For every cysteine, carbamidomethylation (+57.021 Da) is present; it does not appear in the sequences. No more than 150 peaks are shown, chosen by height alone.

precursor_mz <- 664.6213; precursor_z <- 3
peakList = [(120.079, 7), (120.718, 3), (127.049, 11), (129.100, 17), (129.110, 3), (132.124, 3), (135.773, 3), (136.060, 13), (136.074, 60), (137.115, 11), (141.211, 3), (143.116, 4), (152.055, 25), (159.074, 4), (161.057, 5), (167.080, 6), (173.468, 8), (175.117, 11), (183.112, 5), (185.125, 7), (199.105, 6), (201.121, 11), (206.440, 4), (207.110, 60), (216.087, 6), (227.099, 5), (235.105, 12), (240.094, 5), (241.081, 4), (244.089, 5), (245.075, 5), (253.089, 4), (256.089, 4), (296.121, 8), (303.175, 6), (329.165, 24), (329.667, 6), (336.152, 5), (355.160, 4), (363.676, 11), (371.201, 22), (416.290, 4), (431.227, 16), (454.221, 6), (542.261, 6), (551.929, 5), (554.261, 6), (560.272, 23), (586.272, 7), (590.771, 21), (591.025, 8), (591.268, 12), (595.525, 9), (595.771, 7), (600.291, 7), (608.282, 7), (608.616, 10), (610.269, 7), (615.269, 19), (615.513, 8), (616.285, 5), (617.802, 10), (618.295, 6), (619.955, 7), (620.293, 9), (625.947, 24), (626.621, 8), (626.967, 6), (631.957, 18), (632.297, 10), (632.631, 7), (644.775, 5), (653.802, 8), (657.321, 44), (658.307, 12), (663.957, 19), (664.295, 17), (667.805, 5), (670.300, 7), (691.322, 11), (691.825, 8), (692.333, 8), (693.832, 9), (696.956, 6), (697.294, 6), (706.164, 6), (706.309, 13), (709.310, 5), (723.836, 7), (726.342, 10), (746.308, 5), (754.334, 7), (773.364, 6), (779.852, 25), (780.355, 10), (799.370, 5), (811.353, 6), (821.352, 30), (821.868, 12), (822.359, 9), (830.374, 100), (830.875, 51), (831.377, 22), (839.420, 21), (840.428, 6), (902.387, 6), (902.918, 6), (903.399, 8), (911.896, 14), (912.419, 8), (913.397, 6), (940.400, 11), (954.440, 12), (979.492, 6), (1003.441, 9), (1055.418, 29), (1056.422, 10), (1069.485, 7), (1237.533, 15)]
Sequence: AYTGREFDDLS[+79.9663]PEQQR
Chance of being right: 99%
Elemental formula: C81H123N24O33P
Monoisotopic mass: 1990.8422 Da
Intensity explained: 51%
Bond coverage: 9 of 15
Protein: Sarcoplasmic/endoplasmic reticulum calcium ATPase 3 (ATP2A3, Q93084)
Taxon: Homo sapiens
Observed mass: 1990.842 Da
Order taken from the database: A1-Y2, G4-D8, L10-S11
Ions assigned: 120.079 (F immonium); 129.110 (R immonium); 136.074 (Y immonium); 159.074 (int. TG); 175.117 (y1); 199.105 (int. PE-CO); 207.110 (a2); 227.099 (int. PE); 235.105 (b2); 303.175 (y2); 329.165 (y5(2+)); 329.667 (y5(2+) isotope); 336.152 (b3); 355.160 (int. PEQ); 363.676 (y6-H3PO4(2+)); 431.227 (y3); 542.261 (y4-H2O); 560.272 (y4); 631.957 (parent-H3PO4(3+)); 632.297 (parent-H3PO4(3+) isotope); 632.631 (parent-H3PO4(3+) 2nd isotope); 657.321 (y5); 667.805 (b12-H3PO4(2+)); 726.342 (y6-H3PO4); 779.852 (y13-H3PO4(2+)); 780.355 (y13-H3PO4(2+) isotope); 830.374 (y14-H3PO4(2+)); 830.875 (y14-H3PO4(2+) isotope); 831.377 (y14-H3PO4(2+) 2nd isotope); 839.420 (y7-H3PO4); 840.428 (y7-H3PO4 isotope); 911.896 (y15-H3PO4(2+)); 912.419 (a8); 940.400 (b8); 954.440 (y8-H3PO4); 1055.418 (b9); 1056.422 (b9 isotope); 1069.485 (y9-H3PO4); 1237.533 (b11-H3PO4)

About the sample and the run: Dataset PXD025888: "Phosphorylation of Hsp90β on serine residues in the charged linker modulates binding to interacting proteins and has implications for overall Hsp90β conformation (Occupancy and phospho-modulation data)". The sample under study is from Homo sapiens. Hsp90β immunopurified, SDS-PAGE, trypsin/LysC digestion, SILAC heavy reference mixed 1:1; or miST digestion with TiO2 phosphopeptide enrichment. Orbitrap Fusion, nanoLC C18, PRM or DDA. Analysis was carried out on Orbitrap Fusion.